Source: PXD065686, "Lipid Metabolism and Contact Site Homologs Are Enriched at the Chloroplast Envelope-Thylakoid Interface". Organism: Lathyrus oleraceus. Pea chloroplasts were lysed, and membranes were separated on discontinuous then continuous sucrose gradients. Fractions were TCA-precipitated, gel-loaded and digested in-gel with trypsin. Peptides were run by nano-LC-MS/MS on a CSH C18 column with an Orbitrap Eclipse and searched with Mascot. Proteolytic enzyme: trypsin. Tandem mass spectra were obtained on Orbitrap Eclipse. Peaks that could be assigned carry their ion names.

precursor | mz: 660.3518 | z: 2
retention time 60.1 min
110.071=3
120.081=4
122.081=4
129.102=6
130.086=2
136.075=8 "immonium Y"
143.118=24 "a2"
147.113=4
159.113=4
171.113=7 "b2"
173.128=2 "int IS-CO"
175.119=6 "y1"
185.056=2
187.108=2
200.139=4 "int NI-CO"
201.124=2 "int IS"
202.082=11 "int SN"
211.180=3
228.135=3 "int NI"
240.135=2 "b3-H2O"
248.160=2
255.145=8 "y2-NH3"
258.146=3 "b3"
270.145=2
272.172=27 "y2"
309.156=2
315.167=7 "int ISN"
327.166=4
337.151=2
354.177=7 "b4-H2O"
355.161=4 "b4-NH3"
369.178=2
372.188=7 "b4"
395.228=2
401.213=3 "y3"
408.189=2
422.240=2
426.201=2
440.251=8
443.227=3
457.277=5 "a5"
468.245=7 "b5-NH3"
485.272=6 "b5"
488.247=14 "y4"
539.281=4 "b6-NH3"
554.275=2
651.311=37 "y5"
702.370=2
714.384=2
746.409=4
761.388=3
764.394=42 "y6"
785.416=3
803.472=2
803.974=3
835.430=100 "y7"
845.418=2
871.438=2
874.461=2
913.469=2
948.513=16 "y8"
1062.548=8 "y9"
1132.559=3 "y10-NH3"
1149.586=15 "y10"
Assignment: GISNIALYSEPR
Reliability: firm
Modified residues: none | Elemental formula: C58H94N16O19 | Theoretical neutral mass: 1318.6881 Da | Intensity explained: 80% | Backbone bonds with an ion: 10 of 11 | From protein: Serotonin N-acetyltransferase 2 (KIW84_022726, A0A9D5B5N8) | Location: 150-161 | Protein's organism: Pisum sativum